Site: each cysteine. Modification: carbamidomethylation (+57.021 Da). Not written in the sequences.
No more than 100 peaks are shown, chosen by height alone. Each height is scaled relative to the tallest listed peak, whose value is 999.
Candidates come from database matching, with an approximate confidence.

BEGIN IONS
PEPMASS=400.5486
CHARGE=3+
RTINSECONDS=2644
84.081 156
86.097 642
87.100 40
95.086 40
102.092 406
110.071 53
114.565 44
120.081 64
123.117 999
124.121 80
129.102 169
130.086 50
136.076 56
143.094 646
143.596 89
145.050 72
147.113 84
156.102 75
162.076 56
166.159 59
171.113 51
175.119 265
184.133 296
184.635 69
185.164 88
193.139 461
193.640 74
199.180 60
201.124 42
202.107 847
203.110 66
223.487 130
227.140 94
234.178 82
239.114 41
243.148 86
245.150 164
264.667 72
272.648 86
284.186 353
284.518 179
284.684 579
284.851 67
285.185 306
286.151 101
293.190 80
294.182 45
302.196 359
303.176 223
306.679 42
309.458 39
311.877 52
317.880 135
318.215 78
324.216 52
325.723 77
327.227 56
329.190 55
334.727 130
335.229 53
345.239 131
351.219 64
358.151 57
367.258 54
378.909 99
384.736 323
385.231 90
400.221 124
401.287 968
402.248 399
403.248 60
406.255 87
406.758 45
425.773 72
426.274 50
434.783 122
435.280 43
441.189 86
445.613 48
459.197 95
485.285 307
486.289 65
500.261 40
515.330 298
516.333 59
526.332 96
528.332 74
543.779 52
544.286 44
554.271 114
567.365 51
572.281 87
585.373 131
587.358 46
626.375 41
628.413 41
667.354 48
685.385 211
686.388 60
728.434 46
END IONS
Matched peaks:
147.113 → y1 +K
294.182 → y2 +F
500.261 → y8^2
543.779 → y9^2 +S
201.124 → b2 +IS
129.102 → y1-H2O
130.086 → y1-NH3
84.081 → immonium K-NH3
86.097 → immonium L/I
120.081 → immonium F
136.076 → immonium Y
87.100 → immonium L/I isotope
Assignment: ISGKDYELFK [90%]
Monoisotopic mass: 1198.6234 Da | Mass error: +0.5 ppm | Bonds covered: 4 of 9 | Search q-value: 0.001 | Protein match: ZNF598/HEL2 PAH domain-containing protein (Esi_0638_0005, D7G5E7) | Location: 937-946 | Species: Ectocarpus siliculosus | Stretches of unproven order: G3-L8

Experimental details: Organism: Ectocarpus siliculosus. The sample: strain: Ec32; material: histones from isolated nuclei; extract: acid-extracted histones, SDS-PAGE gel band, protease digest. Proteolytic enzyme: trypsin. Measured on Q Exactive HF-X (HCD).